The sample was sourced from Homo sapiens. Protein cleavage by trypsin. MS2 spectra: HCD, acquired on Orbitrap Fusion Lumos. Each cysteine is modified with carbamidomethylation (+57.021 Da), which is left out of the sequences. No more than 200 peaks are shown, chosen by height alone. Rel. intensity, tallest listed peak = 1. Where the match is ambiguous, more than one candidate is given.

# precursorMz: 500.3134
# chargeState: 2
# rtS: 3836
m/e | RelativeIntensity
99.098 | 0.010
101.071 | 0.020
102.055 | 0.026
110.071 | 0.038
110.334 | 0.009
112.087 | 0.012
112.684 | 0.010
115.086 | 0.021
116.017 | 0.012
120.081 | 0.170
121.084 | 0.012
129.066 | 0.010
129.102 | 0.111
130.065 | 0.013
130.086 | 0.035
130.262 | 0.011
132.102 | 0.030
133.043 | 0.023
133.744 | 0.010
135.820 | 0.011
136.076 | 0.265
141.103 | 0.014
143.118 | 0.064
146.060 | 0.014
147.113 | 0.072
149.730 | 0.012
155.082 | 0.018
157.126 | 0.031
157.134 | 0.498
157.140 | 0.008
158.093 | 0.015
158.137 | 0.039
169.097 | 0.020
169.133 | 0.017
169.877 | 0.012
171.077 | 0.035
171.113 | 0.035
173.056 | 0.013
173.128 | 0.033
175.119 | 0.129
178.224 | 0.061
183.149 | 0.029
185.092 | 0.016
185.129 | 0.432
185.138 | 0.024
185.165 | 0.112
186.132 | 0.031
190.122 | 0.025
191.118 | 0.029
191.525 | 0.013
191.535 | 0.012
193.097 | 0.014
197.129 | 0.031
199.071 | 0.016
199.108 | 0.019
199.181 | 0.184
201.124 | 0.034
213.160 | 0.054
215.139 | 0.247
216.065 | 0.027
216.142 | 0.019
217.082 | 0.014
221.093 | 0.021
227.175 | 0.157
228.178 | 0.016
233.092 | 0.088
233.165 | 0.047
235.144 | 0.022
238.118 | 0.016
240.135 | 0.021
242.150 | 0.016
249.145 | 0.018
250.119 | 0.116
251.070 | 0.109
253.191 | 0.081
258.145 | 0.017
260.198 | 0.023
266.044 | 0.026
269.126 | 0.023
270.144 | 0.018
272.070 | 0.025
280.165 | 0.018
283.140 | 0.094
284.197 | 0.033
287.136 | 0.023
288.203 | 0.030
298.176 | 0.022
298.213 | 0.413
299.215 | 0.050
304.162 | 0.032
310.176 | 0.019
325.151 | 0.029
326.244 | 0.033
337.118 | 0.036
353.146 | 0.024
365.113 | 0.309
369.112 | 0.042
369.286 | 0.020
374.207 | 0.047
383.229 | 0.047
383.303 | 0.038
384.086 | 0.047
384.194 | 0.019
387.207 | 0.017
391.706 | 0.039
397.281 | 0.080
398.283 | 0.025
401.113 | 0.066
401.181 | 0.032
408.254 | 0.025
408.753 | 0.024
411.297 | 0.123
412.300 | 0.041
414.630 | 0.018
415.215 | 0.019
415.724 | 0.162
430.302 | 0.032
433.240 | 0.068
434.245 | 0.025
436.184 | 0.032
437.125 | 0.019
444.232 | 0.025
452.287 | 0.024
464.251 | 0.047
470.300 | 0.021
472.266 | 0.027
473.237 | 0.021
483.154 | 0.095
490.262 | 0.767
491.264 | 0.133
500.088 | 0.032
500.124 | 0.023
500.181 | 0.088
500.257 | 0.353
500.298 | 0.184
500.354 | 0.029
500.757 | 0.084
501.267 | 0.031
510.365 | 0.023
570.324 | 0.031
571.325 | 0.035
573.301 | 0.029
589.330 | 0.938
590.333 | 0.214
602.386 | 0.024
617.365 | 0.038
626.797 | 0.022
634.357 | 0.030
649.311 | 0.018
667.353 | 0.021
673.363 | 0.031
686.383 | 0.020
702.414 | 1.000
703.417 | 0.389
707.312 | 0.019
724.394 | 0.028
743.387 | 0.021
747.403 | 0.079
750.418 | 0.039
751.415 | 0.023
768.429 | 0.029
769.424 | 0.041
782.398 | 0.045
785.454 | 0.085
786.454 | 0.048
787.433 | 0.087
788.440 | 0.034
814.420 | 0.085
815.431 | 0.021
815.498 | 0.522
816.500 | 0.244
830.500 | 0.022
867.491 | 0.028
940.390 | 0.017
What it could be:
#1 ALILVDSLR [0.99]
Modifications: none
Chemical formula: C45H82N12O13
Calculated mass: 998.6124 Da
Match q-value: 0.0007
Protein: Caspase-5 (CASP5, P51878)
Position in protein: 112-120
Taxon: Homo sapiens
Precursor neutral mass: 998.612 Da
Order taken from the database: A1-L2, D6-S7
Peak labels:
- 112.087: R-NH3 immonium
- 157.134: a2
- 158.093: y1-NH3
- 158.137: a2 iso1
- 173.128: int SL-CO
- 175.119: y1
- 185.129: b2
- 185.165: int LV-CO
- 186.132: b2 iso1
- 199.181: int LI-CO
- 201.124: int SL
- 213.160: int LV
- 227.175: int LI
- 228.178: int LI iso1
- 288.203: y2
- 298.213: b3
- 299.215: b3 iso1
- 326.244: int ILV
- 383.303: a4
- 408.254: y7(2+)
- 408.753: y7(2+) iso1
- 411.297: b4
- 412.300: b4 iso1
- 473.237: y4-NH3
- 490.262: y4
- 491.264: y4 iso1
- 510.365: b5
- 571.325: y5-H2O
- 589.330: y5
- 590.333: y5 iso1
- 702.414: y6
- 703.417: y6 iso1
- 815.498: y7
- 816.500: y7 iso1